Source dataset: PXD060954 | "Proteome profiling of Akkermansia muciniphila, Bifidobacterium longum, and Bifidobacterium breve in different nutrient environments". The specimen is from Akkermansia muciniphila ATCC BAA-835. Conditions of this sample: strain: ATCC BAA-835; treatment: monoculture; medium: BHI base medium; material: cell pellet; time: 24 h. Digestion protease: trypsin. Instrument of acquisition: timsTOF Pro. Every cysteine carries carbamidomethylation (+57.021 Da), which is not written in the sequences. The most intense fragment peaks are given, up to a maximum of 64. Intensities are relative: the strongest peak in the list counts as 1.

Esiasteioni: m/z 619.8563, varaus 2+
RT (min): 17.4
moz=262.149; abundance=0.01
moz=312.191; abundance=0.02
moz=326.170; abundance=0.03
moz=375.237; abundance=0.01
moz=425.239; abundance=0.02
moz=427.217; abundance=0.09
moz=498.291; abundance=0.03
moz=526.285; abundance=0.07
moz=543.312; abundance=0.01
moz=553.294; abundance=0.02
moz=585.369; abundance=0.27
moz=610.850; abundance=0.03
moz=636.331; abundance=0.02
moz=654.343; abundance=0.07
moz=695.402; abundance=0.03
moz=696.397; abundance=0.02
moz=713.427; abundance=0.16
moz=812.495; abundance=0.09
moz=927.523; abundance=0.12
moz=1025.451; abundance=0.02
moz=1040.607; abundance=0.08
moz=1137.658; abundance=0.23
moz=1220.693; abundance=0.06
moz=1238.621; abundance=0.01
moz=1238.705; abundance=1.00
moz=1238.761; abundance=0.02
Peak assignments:
mz,ion
262.149,y2 +SR
375.237,y3 +I
585.369,y5 +PI
713.427,y6 +Q
812.495,y7 +V
927.523,y8 +D
1040.607,y9 +L
1137.658,y10 +P
312.191,b3 +TPL
427.217,b4 +D
526.285,b5 +V
654.343,b6 +Q
696.397,y6-NH3
636.331,b6-H2O
498.291,a5
610.850,precursor-H2O²⁺
1238.705,precursor
326.170,internal PLD
425.239,internal PLDV
553.294,internal PLDVQ
Match: TPLDVQPIISR
Probability correct: 99%
Alternative assignments: none found
PTMs: none | Backbone bonds with an ion: 8 of 10 | Protein match: Carboxyl transferase (Amuc_0201, B2UM96) | Position in protein: 283-293 | Protein's organism: Akkermansia muciniphila | Precursor neutral mass: 1237.698 Da | Order taken from the database: P7-I8, S10-R11